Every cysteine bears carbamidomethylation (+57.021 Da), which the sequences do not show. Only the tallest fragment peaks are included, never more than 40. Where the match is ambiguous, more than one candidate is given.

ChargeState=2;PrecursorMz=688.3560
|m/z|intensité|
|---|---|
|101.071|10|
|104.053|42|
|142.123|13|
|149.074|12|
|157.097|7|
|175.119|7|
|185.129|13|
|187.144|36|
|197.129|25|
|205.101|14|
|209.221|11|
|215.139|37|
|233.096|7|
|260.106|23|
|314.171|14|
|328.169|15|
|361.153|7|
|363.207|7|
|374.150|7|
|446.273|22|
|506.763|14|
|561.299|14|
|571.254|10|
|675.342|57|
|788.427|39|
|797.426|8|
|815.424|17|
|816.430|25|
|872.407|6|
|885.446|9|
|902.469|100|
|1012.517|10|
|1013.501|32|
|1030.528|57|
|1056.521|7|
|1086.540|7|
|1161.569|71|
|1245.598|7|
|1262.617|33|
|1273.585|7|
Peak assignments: 446.273 [y4], 561.299 [y5 +D], 675.342 [y6 +N], 788.427 [y7 +L], 902.469 [y8 +N], 1030.528 [y9 +Q], 1161.569 [y10 +M], 1262.617 [y11 +T], 215.139 [b2 +LT], 1086.540 [b9], 885.446 [y8-NH3], 1012.517 [y9-H2O], 1013.501 [y9-NH3], 506.763 [y9-H2O++], 1245.598 [y11-NH3], 197.129 [b2-H2O], 328.169 [b3-H2O], 571.254 [b5-NH3], 187.144 [a2], 185.129 [internal-LA], 205.101 [internal-TM-CO], 233.096 [internal-TM], 260.106 [internal-MQ], 361.153 [internal-TMQ], 374.150 [internal-MQN], 101.071 [imm(Q)], 104.053 [imm(M)]
Proposed sequence: LTMQNLNDRLAS
Certainty: 50%
Competing matches: ITMQNLNDRLAS (50%)
Observed mass: 1374.697 Da

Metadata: The sample under study is from Homo sapiens. Sample conditions: material: stimulated saliva; extract: LysC and trypsin digest; method: nano-LC C18 reversed phase, Q Exactive HF, top12 DDA HCD. The experiment used HCD for fragmentation.